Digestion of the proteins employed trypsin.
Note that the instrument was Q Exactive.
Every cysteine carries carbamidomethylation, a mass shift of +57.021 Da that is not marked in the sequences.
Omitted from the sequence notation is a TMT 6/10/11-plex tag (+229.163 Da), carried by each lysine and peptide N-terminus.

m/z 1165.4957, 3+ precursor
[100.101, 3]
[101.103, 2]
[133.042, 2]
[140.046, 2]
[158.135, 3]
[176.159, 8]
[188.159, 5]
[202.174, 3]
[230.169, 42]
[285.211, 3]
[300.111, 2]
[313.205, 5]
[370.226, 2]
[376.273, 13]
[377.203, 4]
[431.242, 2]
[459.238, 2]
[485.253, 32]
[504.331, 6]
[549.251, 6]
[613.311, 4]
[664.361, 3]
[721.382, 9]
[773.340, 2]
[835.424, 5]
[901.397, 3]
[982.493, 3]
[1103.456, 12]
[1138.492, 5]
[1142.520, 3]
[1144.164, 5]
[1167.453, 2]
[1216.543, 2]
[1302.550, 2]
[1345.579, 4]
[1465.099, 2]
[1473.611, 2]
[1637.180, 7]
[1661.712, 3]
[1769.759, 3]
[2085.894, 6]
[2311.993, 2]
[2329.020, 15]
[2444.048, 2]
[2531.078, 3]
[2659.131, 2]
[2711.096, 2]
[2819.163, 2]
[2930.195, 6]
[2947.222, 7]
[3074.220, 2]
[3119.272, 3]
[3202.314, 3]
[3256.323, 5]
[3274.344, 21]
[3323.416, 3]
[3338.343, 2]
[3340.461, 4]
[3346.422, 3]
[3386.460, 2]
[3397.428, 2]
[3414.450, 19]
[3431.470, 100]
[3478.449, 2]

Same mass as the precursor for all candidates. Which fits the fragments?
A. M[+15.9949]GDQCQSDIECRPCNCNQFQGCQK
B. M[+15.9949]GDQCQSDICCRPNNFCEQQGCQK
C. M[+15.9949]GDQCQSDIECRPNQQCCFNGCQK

C. Count the b and y ions that match: 11 for A, 9 for B and 14 for C.

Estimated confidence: confident, 99%
Identified fragments:
230.169: whole tag
485.253: b3-CH4SO
376.273: y1
1103.456: b8-CH4SO
721.382: y4
549.251: b3
2085.894: y14
504.331: y2
835.424: y5
1144.164: precursor-CH4SO^3
613.311: b4-CH4SO
377.203: b1
1345.579: b10-CH4SO
1769.759: y12
664.361: y3
982.493: y6
1661.712: b12-CH4SO
901.397: b6-CH4SO
1142.520: y7
1302.550: y8
1465.099: y21-NH3^2
773.340: b5-CH4SO
1167.453: b8
1473.611: y21^2
370.226: b2-CH4SO
1216.543: b9-CH4SO
133.042: imm C(cam)